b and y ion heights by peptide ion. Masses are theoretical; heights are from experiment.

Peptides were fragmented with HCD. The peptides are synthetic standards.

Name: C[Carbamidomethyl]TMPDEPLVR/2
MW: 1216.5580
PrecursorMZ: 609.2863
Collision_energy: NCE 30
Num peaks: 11
175.119 6 y1
262.086 32 b2
393.126 9 b3
413.227 15 y7(2+)
478.747 6 y8(2+)
484.324 13 y4
613.367 21 y5
728.394 7 y6
825.446 100 y7
956.487 24 y8
1057.535 3 y9

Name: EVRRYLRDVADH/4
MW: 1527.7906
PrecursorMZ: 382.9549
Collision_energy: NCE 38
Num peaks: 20
156.077 100 y1
271.104 21 y2
271.164 8 b4(2+)
325.195 6 b7(3+)
342.141 17 y3
352.696 6 b5(2+)
356.672 2 y6(2+)
363.537 34 b8(3+)
382.200 4 y9(3+)
385.219 6 b3
396.560 3 b9(3+)
409.238 6 b6(2+)
413.214 7 y7(2+)
420.239 4 b10(3+)
441.209 3 y4
458.581 9 b11(3+)
487.288 2 b7(2+)
494.746 2 y8(2+)
594.336 1 b9(2+)
687.368 3 b11(2+)

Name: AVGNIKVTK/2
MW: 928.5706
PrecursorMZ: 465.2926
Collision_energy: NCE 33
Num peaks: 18
147.113 31 y1
171.113 40 b2
228.134 12 b3
248.160 21 y2
294.708 1 y5(2+)
342.177 5 b4
347.229 18 y3
351.729 5 y6(2+)
380.240 29 y7(2+)
429.774 20 y8(2+)
455.261 3 b5
475.324 25 y4
588.408 15 y5
682.425 4 b7
702.451 9 y6
759.472 100 y7
783.472 2 b8
858.541 4 y8

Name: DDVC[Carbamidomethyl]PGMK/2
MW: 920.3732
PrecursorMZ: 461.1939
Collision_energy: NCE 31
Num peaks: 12
147.113 11 y1
231.061 35 b2
278.153 6 y2
296.633 2 y5(2+)
330.130 8 b3
335.175 13 y3
346.167 5 y6(2+)
432.228 100 y4
490.160 1 b4
592.258 75 y5
691.327 40 y6
806.354 4 y7

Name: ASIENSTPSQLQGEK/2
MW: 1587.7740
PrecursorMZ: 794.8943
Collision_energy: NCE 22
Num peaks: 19
147.113 3 y1
272.160 2 b3
333.177 10 y3
401.203 10 b4
461.235 6 y4
515.246 7 b5
574.320 2 y5
602.278 7 b6
659.318 9 y12(2+)
703.326 13 b7
715.860 7 y13(2+)
886.463 100 y8
987.511 20 y9
1074.543 18 y10
1128.553 2 b11
1188.585 18 y11
1256.612 2 b12
1317.628 6 y12
1442.676 2 b14

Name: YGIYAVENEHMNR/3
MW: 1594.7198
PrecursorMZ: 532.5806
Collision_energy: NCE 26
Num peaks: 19
175.119 2 y1
221.092 17 b2
289.162 6 y2
334.176 14 b3
400.677 3 y6(2+)
420.202 5 y3
465.198 8 y7(2+)
514.733 26 y8(2+)
550.251 50 y9(2+)
557.261 6 y4
631.783 100 y10(2+)
686.304 3 y5
688.325 15 y11(2+)
716.836 34 y12(2+)
800.347 8 y6
929.389 13 y7
1028.458 6 y8
1099.495 4 y9
1262.558 1 y10

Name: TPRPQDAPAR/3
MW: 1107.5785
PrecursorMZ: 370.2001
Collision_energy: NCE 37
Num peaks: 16
172.108 20 y3(2+)
175.119 86 y1
199.108 2 b2
246.156 27 y2
290.664 1 b5(2+)
343.209 100 y3
348.177 2 b6(2+)
355.209 7 b3
377.696 7 y7(2+)
414.246 88 y4
455.746 12 y8(2+)
504.273 40 y9(2+)
529.273 18 y5
657.331 8 y6
695.347 18 b6
754.384 37 y7

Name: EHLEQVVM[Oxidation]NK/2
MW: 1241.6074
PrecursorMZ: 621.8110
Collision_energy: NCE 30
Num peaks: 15
147.113 8 y1
261.156 19 y2
267.109 100 b2
380.193 49 b3
408.191 34 y3
507.260 27 y4
509.235 10 b4
606.328 23 y5
637.294 14 b5
734.387 21 y6
736.362 15 b6
835.431 11 b7
863.429 40 y7
976.513 56 y8
982.466 6 b8

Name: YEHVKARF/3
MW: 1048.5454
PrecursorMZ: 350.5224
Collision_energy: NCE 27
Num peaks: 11
166.086 5 y1
261.163 3 y4(2+)
293.113 3 b2
310.698 5 y5(2+)
322.187 5 y2
379.227 62 y6(2+)
393.224 44 y3
430.172 13 b3
443.748 100 y7(2+)
521.319 49 y4
620.388 43 y5